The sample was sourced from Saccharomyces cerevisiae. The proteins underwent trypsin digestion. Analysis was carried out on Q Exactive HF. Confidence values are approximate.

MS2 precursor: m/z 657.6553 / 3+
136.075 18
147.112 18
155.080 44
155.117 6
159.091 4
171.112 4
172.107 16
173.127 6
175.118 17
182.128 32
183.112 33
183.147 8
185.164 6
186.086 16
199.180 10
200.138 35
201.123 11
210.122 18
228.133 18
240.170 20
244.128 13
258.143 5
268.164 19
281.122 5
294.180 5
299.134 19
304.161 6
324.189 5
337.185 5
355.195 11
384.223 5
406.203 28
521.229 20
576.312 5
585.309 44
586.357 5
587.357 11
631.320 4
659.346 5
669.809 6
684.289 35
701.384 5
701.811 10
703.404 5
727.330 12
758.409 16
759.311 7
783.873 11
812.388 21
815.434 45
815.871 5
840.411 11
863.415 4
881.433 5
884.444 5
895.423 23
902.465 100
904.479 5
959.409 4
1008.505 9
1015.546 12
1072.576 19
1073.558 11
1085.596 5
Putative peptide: QVLLDDNTLM[+15.9949]KYDSSGR
Posterior probability: 99%
Lower-ranked matches: -
Modified residues: oxidation on M10 | Calculated mass: 1969.9415 Da | Precursor mass error: +1.3 ppm | Share of listed intensity explained: 30% | Source protein: Uncharacterized protein YGR237C (YGR237C, P50089) | Species: Saccharomyces cerevisiae | Measured neutral mass: 1969.944 Da | Stretches of unproven order: Q1-V2, L4-D5, D6-L9, S14-G16
Peak annotations:
136.075,immonium Y
175.118,y1
200.138,a2
210.122,b2-H2O
228.133,b2
324.189,b3-NH3
406.203,y4
521.229,y5
684.289,y6
701.811,y12(2+)
783.873,y14-CH4SO(2+)
812.388,y7
815.871,y14(2+)
863.415,y15-H2O(2+)
881.433,b8-H2O
895.423,y8-CH4SO
959.409,y8
1008.505,y9-CH4SO